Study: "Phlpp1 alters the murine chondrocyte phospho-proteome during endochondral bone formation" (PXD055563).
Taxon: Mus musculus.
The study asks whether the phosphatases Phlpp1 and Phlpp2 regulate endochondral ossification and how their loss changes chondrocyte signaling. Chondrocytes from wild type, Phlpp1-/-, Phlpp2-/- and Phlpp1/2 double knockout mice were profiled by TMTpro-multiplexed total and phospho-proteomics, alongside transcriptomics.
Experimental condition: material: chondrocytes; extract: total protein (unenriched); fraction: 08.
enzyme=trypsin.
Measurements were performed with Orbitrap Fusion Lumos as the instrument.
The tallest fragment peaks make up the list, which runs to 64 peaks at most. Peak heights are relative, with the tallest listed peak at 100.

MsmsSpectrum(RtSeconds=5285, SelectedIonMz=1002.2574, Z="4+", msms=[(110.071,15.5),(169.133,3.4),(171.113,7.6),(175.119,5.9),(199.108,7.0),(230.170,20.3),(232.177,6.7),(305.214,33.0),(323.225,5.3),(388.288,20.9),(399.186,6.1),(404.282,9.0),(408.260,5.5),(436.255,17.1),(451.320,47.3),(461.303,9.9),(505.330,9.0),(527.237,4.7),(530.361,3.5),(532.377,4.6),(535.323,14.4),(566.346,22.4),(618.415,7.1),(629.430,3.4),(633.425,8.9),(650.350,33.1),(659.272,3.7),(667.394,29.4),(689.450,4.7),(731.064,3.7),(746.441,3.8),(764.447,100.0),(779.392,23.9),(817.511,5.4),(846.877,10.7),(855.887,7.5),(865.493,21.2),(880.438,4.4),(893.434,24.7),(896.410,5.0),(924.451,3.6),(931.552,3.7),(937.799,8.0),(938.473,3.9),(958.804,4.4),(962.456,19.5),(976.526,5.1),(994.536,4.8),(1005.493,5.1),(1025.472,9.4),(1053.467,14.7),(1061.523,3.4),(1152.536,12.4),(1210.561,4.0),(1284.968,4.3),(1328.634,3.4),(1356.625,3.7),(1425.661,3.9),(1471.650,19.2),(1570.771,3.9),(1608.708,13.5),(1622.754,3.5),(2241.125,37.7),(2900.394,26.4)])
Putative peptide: (tmtpro)-MVDENC(cam)VGFDHTVK(tmtpro)PVSDMELETPTDK(tmtpro)
Reliability: very high
Modifications: a TMTpro tag on the N-terminus, carbamidomethylation on C6, a TMTpro tag on K14 and a TMTpro tag on K27 | Calculated monoisotopic mass: 4004.9991 Da | Error: +0.3 ppm | Bond coverage: 18 of 26 | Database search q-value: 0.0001 | Organism: Mus musculus
Assigned peaks:
  110.071 imm H
  171.113 int TP-CO
  199.108 int TP
  305.214 whole tag
  399.186 int PVSD
  408.260 a_1
  436.255 b_1
  451.320 y_1
  530.361 int K(tmtpro)P
  532.377 int VK(tmtpro)
  535.323 b_2
  566.346 y_2
  629.430 int VK(tmtpro)P
  633.425 int TVK(tmtpro)
  650.350 b_3
  659.272 int PVSDME
  667.394 y_3
  746.441 y_4-H2O
  764.447 y_4
  779.392 b_4
  865.493 y_5
  880.438 b_18+++
  893.434 b_5
  896.410 b_13-NH3++
  976.526 y_6-H2O
  994.536 y_6
  1025.472 a_6
  1053.467 b_6
  1152.536 b_7
  1328.634 a_9
  1356.625 b_9
  1471.650 b_10
  1608.708 b_11
  2241.125 b_14